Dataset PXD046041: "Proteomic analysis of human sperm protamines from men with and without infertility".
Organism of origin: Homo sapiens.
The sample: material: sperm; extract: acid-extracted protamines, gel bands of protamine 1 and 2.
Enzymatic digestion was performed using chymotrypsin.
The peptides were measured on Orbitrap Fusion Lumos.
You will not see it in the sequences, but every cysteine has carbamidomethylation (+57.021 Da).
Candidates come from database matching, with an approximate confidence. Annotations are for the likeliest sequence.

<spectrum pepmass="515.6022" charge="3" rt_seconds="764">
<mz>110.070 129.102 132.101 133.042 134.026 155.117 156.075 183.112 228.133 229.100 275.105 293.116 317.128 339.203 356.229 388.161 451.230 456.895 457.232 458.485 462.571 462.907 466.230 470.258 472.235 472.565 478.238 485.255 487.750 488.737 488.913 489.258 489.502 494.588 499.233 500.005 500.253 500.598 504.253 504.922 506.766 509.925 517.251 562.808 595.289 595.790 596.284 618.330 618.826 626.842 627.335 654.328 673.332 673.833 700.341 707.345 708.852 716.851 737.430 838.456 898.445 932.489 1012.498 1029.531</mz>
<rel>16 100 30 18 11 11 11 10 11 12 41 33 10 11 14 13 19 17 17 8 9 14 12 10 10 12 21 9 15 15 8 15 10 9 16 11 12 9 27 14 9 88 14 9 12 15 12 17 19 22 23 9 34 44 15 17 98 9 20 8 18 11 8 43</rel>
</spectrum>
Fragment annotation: y1 (132.10) | y6 (707.35) | y8 (932.49) | y9 (1029.53) | y10++ (595.29) | y12++ (673.33) | y13++ (708.85) | b4 (356.23) | b8 (838.46) | b11++ (562.81) | b12++ (627.34) | y9-NH3 (1012.50) | y9-NH3++ (506.77) | y13-NH3++ (700.34) | b2-NH3 (183.11) | b4-NH3 (339.20) | b5-NH3 (499.23) | b6-NH3 (596.28) | b12-H2O++ (618.33) | b12-NH3++ (618.83) | prec-NH3+++ (509.93) | int. AGV (228.13) | int. GVC (317.13) | int. AGVC (388.16) | immonium C(cam) (133.04) | y10++ iso1 (595.79) | y12++ iso1 (673.83)
Matches:
1. KAGVCPPKKSAQ(+0.98)CL: fairly confident
PTMs: deamidation on Q12
Calculated mass: 1543.7851 Da
Precursor error: -0.2 ppm
Share of listed intensity explained: 49%
Bond coverage: 9 of 13
Protein match: Antileukoproteinase (SLPI, P03973)
Residues: 31-44
Residues whose order the peaks leave open: G3-V4, P7-K8, K9-A11